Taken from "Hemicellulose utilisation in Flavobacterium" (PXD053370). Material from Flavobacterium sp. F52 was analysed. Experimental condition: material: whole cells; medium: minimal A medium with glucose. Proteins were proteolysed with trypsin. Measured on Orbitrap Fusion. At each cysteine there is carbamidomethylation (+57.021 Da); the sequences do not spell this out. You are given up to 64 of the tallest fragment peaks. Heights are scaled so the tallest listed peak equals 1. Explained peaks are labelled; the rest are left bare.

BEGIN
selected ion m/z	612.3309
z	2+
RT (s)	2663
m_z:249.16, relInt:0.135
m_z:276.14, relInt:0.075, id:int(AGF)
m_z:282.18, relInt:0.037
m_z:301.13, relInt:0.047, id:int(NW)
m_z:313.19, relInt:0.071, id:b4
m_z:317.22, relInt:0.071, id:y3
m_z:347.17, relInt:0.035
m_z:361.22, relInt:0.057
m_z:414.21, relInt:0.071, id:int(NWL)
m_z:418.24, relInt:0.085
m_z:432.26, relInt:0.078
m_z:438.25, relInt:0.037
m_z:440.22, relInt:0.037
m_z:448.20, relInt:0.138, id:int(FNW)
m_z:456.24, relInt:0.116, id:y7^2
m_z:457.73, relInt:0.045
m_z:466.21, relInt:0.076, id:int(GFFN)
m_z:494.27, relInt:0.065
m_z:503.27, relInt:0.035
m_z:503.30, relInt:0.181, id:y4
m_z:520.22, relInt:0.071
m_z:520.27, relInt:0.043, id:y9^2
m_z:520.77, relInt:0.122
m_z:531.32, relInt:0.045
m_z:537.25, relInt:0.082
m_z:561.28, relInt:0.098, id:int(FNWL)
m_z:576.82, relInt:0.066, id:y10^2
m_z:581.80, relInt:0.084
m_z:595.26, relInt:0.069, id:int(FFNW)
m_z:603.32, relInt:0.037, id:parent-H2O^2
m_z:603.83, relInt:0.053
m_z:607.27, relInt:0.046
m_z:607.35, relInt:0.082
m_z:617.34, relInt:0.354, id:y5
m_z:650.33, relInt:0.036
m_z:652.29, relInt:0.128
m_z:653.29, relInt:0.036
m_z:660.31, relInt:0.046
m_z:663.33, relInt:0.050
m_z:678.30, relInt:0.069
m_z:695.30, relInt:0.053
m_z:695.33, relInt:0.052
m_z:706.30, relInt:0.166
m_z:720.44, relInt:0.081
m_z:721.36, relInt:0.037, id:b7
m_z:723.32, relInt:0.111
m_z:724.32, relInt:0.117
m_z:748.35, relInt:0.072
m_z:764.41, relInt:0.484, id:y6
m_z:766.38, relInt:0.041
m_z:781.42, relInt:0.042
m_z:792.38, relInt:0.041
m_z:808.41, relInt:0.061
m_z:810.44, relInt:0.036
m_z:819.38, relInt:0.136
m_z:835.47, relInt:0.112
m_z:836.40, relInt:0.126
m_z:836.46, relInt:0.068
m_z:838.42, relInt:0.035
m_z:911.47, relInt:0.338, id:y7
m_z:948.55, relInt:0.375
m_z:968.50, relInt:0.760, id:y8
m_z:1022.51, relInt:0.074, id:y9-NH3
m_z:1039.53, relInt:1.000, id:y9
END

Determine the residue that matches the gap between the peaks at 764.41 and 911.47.
The gap equals 147.06 and corresponds to phenylalanine (F), which has a residue mass of 147.07.

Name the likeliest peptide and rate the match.
ALAGFFNWLKG (secure, 99%)
Likely co-fragmented peptide: YILDIIFATR (2+), giving 494.27 [y4], 720.44 [y6], 835.47 [y7], 948.55 [y8]